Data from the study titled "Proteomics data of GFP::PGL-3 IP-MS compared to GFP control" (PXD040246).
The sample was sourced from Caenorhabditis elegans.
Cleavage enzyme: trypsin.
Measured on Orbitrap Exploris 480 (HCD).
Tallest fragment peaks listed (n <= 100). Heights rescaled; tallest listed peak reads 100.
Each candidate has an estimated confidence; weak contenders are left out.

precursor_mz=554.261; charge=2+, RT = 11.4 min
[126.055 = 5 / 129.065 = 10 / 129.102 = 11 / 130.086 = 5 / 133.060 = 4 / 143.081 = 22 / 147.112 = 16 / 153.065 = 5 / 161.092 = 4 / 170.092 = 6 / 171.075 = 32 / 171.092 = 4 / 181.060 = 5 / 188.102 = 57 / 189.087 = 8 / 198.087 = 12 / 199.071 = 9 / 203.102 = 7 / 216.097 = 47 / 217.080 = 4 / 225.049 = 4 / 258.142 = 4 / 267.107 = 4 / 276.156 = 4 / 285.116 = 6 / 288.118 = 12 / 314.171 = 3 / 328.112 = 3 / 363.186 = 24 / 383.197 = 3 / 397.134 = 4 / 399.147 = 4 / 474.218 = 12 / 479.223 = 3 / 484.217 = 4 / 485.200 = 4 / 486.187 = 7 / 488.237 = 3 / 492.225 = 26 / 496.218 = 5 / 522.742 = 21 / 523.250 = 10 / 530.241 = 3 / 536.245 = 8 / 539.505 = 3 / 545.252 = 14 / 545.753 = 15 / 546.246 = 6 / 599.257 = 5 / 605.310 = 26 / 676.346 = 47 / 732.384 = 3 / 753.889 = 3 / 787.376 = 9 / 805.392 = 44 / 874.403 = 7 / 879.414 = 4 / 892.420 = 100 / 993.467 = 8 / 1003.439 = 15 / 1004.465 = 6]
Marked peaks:
y8 892.420
a2 188.102
b2 216.097
y6 676.346
y7 805.392
internal TS-H2O 171.075
y4 492.225
y5 605.310
y3 363.186
y1 147.112
precursor-H2O++ iso1 545.753
precursor-H2O++ 545.252
internal SEA 288.118
y4-H2O 474.218
b2-H2O 198.087
y1-H2O 129.102
y7-H2O 787.376
b2-NH3 199.071
internal TS 189.087
y9 993.467
y8-H2O 874.403
b3-H2O 285.116
y1-NH3 130.086
internal SE 217.080
y2 276.156
y2-H2O 258.142
internal TS-CO 161.092
b5-H2O 485.200
y9-H2O++ 488.237
internal EAI 314.171
Peptide call: NTSEAIESEK, confident, 99%
Modified residues: none; Chemical formula: C44H74N12O21; Calculated mass: 1106.5091 Da; Cleavages seen: 9 of 9; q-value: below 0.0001; Precursor neutral mass: 1106.507 Da; Residues the ladder does not order: none